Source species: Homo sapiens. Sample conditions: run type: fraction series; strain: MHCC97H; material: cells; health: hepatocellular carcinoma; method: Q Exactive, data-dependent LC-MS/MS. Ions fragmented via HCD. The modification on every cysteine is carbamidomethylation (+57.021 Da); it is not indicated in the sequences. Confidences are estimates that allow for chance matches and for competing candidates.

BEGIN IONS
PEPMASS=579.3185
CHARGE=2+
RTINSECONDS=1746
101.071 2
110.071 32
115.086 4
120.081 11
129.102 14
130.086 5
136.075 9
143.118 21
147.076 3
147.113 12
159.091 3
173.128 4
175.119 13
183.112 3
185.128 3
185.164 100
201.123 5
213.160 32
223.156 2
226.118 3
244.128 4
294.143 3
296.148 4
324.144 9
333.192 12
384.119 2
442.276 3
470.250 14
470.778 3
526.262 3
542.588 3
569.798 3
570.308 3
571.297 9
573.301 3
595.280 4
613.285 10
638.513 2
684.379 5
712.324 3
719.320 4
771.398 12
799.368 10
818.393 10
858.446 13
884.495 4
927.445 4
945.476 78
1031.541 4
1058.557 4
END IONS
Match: VLSSSLTHWK [99%]
Modified residues: none | Formula: C53H84N14O15 | Precursor error: -1.4 ppm | Bond coverage: 8 of 9 | Organism: Homo sapiens
Identified fragments:
147.113: y1
333.192: y2
470.250: y3
571.297: y4
684.379: y5
858.446: y7
945.476: y8
1058.557: y9
213.160: b2
129.102: y1-H2O
130.086: y1-NH3
185.164: a2
570.308: precursor-H2O 2+
173.128: internal-LS-CO
183.112: internal-LS-H2O
201.123: internal-LS
296.148: internal-HW-CO
324.144: internal-HW
110.071: imm H
159.091: imm W